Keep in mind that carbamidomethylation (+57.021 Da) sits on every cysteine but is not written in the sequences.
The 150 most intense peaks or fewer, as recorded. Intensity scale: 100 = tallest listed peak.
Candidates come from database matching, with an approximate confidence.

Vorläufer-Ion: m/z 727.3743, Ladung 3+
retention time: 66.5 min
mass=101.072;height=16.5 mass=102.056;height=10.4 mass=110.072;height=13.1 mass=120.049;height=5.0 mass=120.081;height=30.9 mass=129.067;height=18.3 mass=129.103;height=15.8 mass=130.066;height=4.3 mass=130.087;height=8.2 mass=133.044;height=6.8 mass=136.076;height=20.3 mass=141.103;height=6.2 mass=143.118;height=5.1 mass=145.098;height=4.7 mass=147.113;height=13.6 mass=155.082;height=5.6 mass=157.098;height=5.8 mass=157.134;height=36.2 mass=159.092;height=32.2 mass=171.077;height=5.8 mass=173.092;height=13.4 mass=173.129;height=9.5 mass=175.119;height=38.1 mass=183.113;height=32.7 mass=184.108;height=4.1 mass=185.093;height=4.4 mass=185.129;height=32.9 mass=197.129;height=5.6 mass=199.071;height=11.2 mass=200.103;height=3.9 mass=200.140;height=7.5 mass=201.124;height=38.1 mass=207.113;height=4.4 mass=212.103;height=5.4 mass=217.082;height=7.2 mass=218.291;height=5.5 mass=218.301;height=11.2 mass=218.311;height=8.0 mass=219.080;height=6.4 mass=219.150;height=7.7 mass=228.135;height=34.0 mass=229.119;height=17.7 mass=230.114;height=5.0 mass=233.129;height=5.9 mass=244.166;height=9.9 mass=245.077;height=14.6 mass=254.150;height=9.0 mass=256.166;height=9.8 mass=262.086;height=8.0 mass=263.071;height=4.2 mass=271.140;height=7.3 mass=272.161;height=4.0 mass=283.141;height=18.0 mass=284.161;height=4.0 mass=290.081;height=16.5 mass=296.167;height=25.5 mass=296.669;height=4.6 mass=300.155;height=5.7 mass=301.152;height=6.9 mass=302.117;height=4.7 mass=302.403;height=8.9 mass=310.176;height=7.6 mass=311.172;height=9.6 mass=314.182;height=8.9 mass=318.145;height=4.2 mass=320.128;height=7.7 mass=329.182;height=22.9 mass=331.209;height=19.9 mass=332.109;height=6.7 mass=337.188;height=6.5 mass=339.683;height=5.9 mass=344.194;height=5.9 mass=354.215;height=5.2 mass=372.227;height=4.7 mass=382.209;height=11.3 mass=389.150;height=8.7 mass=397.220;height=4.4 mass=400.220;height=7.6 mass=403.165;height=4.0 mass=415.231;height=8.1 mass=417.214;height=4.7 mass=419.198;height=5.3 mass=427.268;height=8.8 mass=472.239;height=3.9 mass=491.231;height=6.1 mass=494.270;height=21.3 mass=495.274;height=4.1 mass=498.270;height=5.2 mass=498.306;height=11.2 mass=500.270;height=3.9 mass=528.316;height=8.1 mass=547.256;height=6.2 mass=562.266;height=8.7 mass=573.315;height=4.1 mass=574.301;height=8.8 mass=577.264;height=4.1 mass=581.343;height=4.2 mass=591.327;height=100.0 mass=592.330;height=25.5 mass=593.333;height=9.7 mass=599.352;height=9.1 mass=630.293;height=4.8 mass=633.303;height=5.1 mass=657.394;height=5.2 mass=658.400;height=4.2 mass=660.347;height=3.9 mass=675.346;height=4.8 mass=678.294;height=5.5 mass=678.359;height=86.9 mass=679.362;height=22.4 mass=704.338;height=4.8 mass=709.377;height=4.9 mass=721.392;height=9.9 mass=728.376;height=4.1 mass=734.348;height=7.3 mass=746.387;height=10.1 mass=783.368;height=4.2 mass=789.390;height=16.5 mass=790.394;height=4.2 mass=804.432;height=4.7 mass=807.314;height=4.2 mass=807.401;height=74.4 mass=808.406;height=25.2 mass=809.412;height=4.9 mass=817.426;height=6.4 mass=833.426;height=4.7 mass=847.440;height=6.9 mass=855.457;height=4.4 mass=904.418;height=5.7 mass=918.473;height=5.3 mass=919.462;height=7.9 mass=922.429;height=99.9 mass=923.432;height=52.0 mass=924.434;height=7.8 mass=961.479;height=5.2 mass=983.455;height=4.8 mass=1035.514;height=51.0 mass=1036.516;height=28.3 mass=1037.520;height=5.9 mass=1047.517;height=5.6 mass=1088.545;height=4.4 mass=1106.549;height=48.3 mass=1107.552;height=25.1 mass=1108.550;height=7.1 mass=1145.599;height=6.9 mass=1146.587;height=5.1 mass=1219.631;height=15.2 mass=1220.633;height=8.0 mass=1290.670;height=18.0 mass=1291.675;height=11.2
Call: GAVTAM(+15.99)TK(+114.04)ALALDESPYGVR - 0.99
Formula: C93H154N26O32S; Calculated mass: 2179.0943 Da; Backbone bonds with an ion: 16 of 19; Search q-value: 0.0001
Annotated peaks:
- a2, 101.072
- immonium E, 102.056
- b2, 129.067
- internal GV-CO, 129.103
- immonium Y, 136.076
- internal TA-CO, 145.098
- internal TA-H2O, 155.082
- internal GV, 157.098
- internal AL-CO, 157.134
- internal TA, 173.092
- internal VT-CO, 173.129
- y1, 175.119
- internal VT-H2O, 183.113
- internal SP, 185.093
- internal AL, 185.129
- internal ES-H2O, 199.071
- a3, 200.140
- internal VT, 201.124
- internal ES, 217.082
- internal AM(+15.99), 219.080
- b3, 228.135
- internal LD, 229.119
- internal DE, 245.077
- internal AVT-H2O, 254.150
- internal ALA, 256.166
- internal AVT, 272.161
- y5 2+, 296.167
- y5 2+ isotope, 296.669
- internal ALD, 300.155
- internal TAM(+15.99)-H2O, 302.117
- b4-H2O, 311.172
- y3-NH3, 314.182
- internal PYG, 318.145
- internal TAM(+15.99), 320.128
- b4, 329.182
- y3, 331.209
- internal DES, 332.109
- y6 2+, 339.683
- internal TK(+114.04), 344.194
- a5, 372.227
- b5-H2O, 382.209
- internal TK(+114.04)A-H2O, 397.220
- b5, 400.220
- internal TK(+114.04)A, 415.231
- internal PYGV, 417.214
- internal VTAM(+15.99), 419.198
- internal K(+114.04)AL, 427.268
- b9-H2O 2+, 472.239
- internal M(+15.99)TK(+114.04), 491.231
- y4, 494.270
- y4 isotope, 495.274
- internal K(+114.04)ALA, 498.306
- internal TK(+114.04)AL, 528.316
- b6, 547.256
- internal AM(+15.99)TK(+114.04), 562.266
- y5-NH3, 574.301
- y5, 591.327
- y5 isotope, 592.330
- y5 2nd isotope, 593.333
- b7-H2O, 630.293
- y6-H2O, 660.347
- y6, 678.359
- y6 isotope, 679.362
- y7-H2O, 789.390
- y7-H2O isotope, 790.394
- y7, 807.401
- y7 isotope, 808.406
- y7 2nd isotope, 809.412
- y14 2+, 817.426
- y8-H2O, 904.418
- y8, 922.429
- y8 isotope, 923.432
- y8 2nd isotope, 924.434
- b9, 961.479
- y9, 1035.514
- y9 isotope, 1036.516
- y9 2nd isotope, 1037.520
- y10-H2O, 1088.545
- y10, 1106.549
- y10 isotope, 1107.552
- y10 2nd isotope, 1108.550
- b11, 1145.599
- y11, 1219.631
- y11 isotope, 1220.633
- y12, 1290.670
- y12 isotope, 1291.675

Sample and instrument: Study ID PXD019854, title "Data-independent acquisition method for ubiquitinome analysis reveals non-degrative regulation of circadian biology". The sample derives from Homo sapiens. Digestion enzyme: trypsin. How were the spectra acquired? On Q Exactive, using HCD.